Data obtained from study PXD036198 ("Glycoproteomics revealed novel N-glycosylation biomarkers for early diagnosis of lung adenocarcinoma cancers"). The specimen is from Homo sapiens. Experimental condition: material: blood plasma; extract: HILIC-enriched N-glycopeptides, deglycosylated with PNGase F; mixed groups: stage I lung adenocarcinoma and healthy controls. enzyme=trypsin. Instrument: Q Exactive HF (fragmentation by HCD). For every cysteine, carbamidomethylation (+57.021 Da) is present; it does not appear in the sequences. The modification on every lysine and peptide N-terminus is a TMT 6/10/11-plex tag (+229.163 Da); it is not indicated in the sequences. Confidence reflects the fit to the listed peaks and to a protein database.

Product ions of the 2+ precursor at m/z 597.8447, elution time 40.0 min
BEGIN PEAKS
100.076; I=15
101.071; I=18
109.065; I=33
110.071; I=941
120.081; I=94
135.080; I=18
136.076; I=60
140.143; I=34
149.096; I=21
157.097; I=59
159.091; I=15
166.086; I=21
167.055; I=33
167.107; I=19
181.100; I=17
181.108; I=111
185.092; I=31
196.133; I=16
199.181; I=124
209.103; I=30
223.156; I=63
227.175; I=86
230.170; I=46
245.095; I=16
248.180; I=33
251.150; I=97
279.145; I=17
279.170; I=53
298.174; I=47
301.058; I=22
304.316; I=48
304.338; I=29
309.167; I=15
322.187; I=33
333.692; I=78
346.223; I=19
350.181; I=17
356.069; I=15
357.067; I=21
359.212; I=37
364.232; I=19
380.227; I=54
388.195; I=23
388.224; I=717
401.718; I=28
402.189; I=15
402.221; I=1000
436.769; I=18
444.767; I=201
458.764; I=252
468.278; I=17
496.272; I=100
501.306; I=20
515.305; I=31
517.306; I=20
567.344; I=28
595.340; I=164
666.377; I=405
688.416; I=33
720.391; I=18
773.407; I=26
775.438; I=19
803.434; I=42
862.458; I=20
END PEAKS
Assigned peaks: 110.071 -> H immonium; 120.081 -> F immonium; 166.086 -> y1; 181.108 -> int. AH-CO; 199.181 -> int. LL-CO; 209.103 -> int. AH; 223.156 -> int. HL-CO; 227.175 -> int. LL; 230.170 -> whole tag; 251.150 -> int. HL; 279.170 -> y2; 322.187 -> int. AHL; 333.692 -> b4++; 359.212 -> b1; 364.232 -> int. HLL; 402.221 -> b5++; 458.764 -> b6++; 468.278 -> a2; 496.272 -> b2; 515.305 -> b7++; 567.344 -> a3; 595.340 -> b3; 666.377 -> b4; 775.438 -> a5; 803.434 -> b5
Candidates, best first: {"EHVAHLLF": 0.98}
Error: -1.0 ppm
Intensity explained: 67%
Bonds covered: 7 of 7
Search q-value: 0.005
Source protein: Alpha-1-acid glycoprotein 2 (ORM2, P19652)
Protein's organism: Homo sapiens
Order not fixed by the main ion series: none